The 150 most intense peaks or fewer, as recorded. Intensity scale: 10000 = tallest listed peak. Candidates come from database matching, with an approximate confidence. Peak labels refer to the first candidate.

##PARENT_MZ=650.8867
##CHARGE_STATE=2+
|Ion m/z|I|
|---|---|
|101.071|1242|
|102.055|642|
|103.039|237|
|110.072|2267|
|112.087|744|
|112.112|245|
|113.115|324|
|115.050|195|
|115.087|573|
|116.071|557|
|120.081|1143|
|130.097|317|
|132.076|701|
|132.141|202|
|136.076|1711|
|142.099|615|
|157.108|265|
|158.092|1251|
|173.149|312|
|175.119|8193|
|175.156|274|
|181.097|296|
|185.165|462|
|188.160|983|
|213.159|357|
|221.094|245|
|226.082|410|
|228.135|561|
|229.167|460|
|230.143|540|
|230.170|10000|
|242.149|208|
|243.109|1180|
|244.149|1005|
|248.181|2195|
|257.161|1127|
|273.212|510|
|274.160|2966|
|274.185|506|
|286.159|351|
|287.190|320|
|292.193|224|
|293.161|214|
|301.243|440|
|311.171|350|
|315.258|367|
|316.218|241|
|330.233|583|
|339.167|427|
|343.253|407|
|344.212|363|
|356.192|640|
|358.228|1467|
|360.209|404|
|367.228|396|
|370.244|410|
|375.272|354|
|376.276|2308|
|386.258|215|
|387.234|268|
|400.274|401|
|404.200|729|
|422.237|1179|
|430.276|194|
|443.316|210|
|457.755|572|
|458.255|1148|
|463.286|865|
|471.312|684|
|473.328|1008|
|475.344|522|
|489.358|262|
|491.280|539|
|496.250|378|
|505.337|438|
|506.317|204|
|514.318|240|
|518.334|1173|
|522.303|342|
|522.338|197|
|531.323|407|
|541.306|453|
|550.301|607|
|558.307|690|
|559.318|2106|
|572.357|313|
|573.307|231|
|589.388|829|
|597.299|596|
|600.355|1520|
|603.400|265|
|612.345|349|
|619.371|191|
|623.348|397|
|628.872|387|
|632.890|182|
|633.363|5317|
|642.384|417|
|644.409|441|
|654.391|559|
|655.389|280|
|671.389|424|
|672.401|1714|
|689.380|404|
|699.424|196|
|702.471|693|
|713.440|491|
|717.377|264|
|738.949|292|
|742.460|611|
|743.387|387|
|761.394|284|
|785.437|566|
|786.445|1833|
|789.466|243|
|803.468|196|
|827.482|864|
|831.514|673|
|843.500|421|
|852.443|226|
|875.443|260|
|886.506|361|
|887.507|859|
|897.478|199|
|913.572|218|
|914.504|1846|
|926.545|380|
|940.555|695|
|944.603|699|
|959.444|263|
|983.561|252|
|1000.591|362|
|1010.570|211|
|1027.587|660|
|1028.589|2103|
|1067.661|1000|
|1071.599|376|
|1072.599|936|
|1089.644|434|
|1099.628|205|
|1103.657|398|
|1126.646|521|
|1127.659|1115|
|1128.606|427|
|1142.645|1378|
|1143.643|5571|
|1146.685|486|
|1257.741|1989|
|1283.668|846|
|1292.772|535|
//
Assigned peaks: 175.12 = y1 +R; 274.19 = y2 +V; 742.46 = y6; 843.50 = y7 +T; 940.56 = y8 +P; 458.26 = b2 +(tmt)-MP; 559.32 = b3 +T; 672.40 = b4 +I; 786.45 = b5 +N; 914.50 = b6 +Q; 1027.59 = b7 +L; 1126.65 = b8 +V; 157.11 = y1-H2O; 158.09 = y1-NH3; 257.16 = y2-NH3; 370.24 = y3-NH3; 612.35 = y5-NH3; 541.31 = b3-H2O; 654.39 = b4-H2O; 897.48 = b6-NH3; 1010.57 = b7-NH3; 430.28 = a2; 531.32 = a3; 886.51 = a6; 642.38 = parent-NH3^2; 356.19 = internal-INQ; 101.07 = imm(Q); 112.09 = imm(R-NH3); 230.17 = whole tag; 655.39 = b4-H2O+i
Proposed peptides:
  (tmt)-MPTINQLVR 99%
Modifications: a TMT 6/10/11-plex tag on the N-terminus | Monoisotopic mass: 1299.7536 Da | Matched intensity: 33% | Backbone bonds with an ion: 8 of 8 | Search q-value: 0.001 | Protein's organism: Staphylococcus aureus

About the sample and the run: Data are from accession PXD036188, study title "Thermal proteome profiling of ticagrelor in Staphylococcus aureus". The analysed material came from Staphylococcus aureus. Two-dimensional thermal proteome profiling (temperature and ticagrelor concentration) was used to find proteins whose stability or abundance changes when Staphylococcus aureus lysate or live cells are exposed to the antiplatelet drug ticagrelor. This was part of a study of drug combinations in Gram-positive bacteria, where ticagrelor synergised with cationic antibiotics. Experimental condition: tmt mix: ticagrelor doses and temperatures (2D thermal proteome profiling). Proteolytic enzyme: trypsin. The instrument used was Q Exactive.